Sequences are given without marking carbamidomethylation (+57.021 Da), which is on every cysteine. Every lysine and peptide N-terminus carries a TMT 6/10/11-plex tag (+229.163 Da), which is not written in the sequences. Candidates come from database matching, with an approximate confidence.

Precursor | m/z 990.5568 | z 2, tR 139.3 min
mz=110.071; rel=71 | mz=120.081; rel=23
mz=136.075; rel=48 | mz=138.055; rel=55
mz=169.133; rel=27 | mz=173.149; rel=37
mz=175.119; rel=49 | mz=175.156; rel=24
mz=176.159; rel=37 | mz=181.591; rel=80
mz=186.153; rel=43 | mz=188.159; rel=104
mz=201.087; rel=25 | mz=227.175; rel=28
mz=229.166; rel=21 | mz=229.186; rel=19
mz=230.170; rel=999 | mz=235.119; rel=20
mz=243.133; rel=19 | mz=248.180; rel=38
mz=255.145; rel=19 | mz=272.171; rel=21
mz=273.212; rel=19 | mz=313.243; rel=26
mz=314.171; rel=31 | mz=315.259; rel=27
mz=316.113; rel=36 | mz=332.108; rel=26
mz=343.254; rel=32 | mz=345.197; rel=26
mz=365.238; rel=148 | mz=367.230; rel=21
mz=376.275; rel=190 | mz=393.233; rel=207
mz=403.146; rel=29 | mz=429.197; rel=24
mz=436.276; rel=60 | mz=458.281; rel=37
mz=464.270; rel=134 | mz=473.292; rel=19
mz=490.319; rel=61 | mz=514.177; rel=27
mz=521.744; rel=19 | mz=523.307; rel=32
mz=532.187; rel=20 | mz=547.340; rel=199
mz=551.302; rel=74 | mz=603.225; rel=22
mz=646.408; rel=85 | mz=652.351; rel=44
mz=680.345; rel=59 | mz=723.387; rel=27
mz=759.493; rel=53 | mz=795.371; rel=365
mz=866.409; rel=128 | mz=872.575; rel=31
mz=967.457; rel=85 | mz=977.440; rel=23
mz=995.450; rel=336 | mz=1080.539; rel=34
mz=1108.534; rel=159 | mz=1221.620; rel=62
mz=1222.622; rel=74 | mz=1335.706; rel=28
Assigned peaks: 376.28 = y1 +K | 490.32 = y2 +N | 547.34 = y3 +G | 646.41 = y4 +V | 759.49 = y5 +L | 872.58 = y6 +L | 393.23 = b1 +Y | 464.27 = b2 +A | 551.30 = b3 +S | 680.35 = b4 +E | 795.37 = b5 +D | 866.41 = b6 +A | 995.45 = b7 +E | 1108.53 = b8 +L | 1221.62 = b9 +L | 473.29 = y2-NH3 | 977.44 = b7-H2O | 365.24 = a1 | 436.28 = a2 | 523.31 = a3 | 652.35 = a4 | 967.46 = a7 | 1080.54 = a8 | 201.09 = internal-AE | 227.18 = internal-LL | 243.13 = internal-EL | 314.17 = internal-AEL | 316.11 = internal-EDA | 332.11 = internal-SED | 403.15 = internal-ASED | 429.20 = internal-DAEL | 136.08 = imm Y | 230.17 = intact tag | 1222.62 = b9 isotope
Plausible peptides: {"YASEDAELLLVGNK": "firm"}
PTMs: only the fixed ones | Explained intensity: 79% | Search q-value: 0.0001 | Measured neutral mass: 1979.099 Da | Order taken from the database: none

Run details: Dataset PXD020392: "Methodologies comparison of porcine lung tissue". The sample was taken from Sus scrofa domesticus. Experimental condition: material: lung tissue; tmt mix: control and hydrogen sulfide inhalation lung samples; fraction: fraction 4. The enzyme used for digestion was trypsin. Instrument: Orbitrap Fusion Lumos; fragmentation: HCD.